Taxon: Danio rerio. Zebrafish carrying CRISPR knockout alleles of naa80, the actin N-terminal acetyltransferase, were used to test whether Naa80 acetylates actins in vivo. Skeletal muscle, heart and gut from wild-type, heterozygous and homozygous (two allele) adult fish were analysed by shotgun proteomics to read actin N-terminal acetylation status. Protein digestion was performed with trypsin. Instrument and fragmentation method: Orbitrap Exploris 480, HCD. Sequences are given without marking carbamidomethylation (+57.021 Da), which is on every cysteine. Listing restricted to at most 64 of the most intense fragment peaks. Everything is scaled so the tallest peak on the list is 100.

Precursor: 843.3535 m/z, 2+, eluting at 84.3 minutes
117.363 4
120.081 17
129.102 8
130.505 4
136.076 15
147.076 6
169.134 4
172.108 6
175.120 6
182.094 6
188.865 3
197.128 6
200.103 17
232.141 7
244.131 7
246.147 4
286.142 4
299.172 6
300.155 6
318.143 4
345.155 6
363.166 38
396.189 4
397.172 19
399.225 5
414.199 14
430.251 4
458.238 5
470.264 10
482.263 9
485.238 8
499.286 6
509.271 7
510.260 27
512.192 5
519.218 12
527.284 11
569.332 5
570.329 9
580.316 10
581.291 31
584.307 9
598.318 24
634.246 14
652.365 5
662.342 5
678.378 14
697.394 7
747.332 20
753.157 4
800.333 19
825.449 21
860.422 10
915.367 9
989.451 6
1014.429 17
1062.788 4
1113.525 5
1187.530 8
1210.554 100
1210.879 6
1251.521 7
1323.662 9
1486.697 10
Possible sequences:
* ADFTDM(+15.99)EILDGDDGR (probable, 90%)
Mods: oxidation on M6; Chemical formula: C68H104N18O30S; Explained intensity: 15%; Bond coverage: 8 of 14; Species: Danio rerio; Measured neutral mass: 1684.692 Da
Annotated peaks:
117.363 4 ?
120.081 17 F immonium
129.102 8 ?
130.505 4 ?
136.076 15 ?
147.076 6 ?
169.134 4 ?
172.108 6 ?
175.120 6 y(1)
182.094 6 ?
188.865 3 ?
197.128 6 ?
200.103 17 ?
232.141 7 y(2)
244.131 7 ?
246.147 4 ?
286.142 4 ?
299.172 6 ?
300.155 6 ?
318.143 4 ?
345.155 6 ?
363.166 38 ?
396.189 4 ?
397.172 19 ?
399.225 5 ?
414.199 14 ?
430.251 4 ?
458.238 5 ?
470.264 10 ?
482.263 9 ?
485.238 8 ?
499.286 6 ?
509.271 7 ?
510.260 27 ?
512.192 5 ?
519.218 12 y(5)
527.284 11 ?
569.332 5 ?
570.329 9 ?
580.316 10 ?
581.291 31 ?
584.307 9 ?
598.318 24 ?
634.246 14 y(6)
652.365 5 ?
662.342 5 ?
678.378 14 ?
697.394 7 ?
747.332 20 y(7)
753.157 4 ?
800.333 19 ?
825.449 21 ?
860.422 10 y(8)
915.367 9 ?
989.451 6 y(9)
1014.429 17 ?
1062.788 4 ?
1113.525 5 ?
1187.530 8 y(11)-CH4SO
1210.554 100 ?
1210.879 6 ?
1251.521 7 y(11)
1323.662 9 ?
1486.697 10 ?